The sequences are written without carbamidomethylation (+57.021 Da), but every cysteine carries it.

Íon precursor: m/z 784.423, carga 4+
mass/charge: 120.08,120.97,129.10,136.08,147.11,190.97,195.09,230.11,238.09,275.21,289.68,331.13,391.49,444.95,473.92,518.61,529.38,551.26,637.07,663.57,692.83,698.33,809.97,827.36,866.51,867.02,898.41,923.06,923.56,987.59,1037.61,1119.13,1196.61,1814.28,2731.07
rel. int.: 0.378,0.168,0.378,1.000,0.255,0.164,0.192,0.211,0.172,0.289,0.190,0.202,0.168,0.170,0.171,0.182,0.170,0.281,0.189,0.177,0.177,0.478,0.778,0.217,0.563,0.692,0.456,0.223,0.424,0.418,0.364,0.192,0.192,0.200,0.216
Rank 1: GHAADVFEAYTQLLTEMVLRLPYQIKK
Conf.: 90%
Alternatives: n/a
Mods: none
Theoretical neutral mass: 3133.6634 Da
Bond coverage: 11 of 26
Measured neutral mass: 3133.663 Da
Order not fixed by the main ion series: G1-H2, A3-V6, T11-Q12, T15-I25
Fragment ions:
imm. Y 136.08
y13(2+) 809.97
y14(2+) 13C 867.02
y14(2+) 866.51
b7 698.33
b9 898.41
y15(2+) 13C 923.56
imm. F 120.08
y1-18 129.10
y17(2+) 1037.61
y2 275.21
b6 551.26
y1 147.11
y15(2+) 923.06
b8 827.36
internal-TQ 230.11
b2 195.09
y18(2+) 1119.13

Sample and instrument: The protease here was trypsin. Fragmentation by HCD; spectra measured on Orbitrap Exploris 480.